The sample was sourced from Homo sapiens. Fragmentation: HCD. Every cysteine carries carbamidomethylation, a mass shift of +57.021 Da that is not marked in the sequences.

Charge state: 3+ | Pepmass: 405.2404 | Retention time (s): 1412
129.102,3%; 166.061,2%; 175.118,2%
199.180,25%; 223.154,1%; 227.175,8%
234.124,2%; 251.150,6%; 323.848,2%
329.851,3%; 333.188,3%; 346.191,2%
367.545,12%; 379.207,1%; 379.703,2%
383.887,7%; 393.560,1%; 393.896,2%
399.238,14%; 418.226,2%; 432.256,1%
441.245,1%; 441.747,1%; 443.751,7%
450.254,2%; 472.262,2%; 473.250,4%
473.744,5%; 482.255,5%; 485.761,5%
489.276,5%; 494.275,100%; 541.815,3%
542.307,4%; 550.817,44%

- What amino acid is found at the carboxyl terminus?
  That is arginine (R).

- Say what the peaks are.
  175.118 -> y1 +R, 379.703 -> y6^2, 443.751 -> y7^2 +K, 494.275 -> y8^2 +T, 329.851 -> y8^3, 550.817 -> y9^2 +L, 367.545 -> y9^3, 227.175 -> b2 +IL, 485.761 -> y8-17^2, 541.815 -> y9-18^2, 542.307 -> y9-17^2, 199.180 -> a2, 399.238 -> p-18^3

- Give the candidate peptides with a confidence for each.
  ILTKRNNAQR
P(correct): 0.99